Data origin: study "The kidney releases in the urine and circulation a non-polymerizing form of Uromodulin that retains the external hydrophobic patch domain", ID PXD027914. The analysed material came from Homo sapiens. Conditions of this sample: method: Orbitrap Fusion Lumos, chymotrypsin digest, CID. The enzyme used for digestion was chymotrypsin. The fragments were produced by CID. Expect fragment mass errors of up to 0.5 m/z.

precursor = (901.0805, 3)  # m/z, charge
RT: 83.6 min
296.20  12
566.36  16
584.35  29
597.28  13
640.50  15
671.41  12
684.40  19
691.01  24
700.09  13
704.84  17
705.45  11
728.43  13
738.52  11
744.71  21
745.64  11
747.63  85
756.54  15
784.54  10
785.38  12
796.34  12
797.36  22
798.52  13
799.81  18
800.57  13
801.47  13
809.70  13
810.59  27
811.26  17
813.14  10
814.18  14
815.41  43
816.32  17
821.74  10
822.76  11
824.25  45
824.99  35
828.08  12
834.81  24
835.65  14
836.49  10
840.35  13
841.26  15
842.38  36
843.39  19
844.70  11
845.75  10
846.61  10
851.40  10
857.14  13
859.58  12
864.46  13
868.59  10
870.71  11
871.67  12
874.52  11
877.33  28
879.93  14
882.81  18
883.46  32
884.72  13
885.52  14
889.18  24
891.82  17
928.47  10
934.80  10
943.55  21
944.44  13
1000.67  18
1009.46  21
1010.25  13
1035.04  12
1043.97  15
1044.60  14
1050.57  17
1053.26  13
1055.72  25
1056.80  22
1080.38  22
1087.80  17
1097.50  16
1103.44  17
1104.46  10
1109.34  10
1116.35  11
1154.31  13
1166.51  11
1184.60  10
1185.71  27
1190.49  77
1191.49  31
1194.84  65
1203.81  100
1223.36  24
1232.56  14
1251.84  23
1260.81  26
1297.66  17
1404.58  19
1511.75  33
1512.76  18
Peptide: TQPASVSGSPGQSITISC[+57.0215]TGTSSDVGGY (prob. 99%)
Modifications: carbamidomethylation on C18 | Elemental formula: C110H177N31O46S | Calculated monoisotopic mass: 2700.2185 Da | Mass error: +0.4 ppm | Cleavages seen: 18 of 27 | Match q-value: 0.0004
Annotation: 296.20 = y3 | 566.36 = b6-H2O | 584.35 = b6 | 597.28 = y6 | 640.50 = b14-H2O²⁺ | 671.41 = b7 | 684.40 = y7 | 691.01 = b15-H2O²⁺ | 700.09 = b15²⁺ | 728.43 = b8 | 747.63 = b16-H2O²⁺ | 756.54 = b16²⁺ | 785.38 = y8 | 797.36 = b9-H2O | 798.52 = b9-H2O+i | 815.41 = b9 | 816.32 = b9+i | 842.38 = y9 | 843.39 = y9+i | 879.93 = b18²⁺ | 943.55 = y10 | 944.44 = y10+i | 1000.67 = b21-H2O²⁺ | 1009.46 = b21²⁺ | 1053.26 = b22²⁺ | 1097.50 = b12 | 1103.44 = y11 | 1104.46 = y11+i | 1154.31 = b24²⁺ | 1184.60 = b13 | 1190.49 = y12 | 1191.49 = y12+i | 1194.84 = b25-H2O²⁺ | 1203.81 = b25²⁺ | 1260.81 = b27²⁺ | 1297.66 = b14 | 1404.58 = y14 | 1511.75 = b16 | 1512.76 = b16+i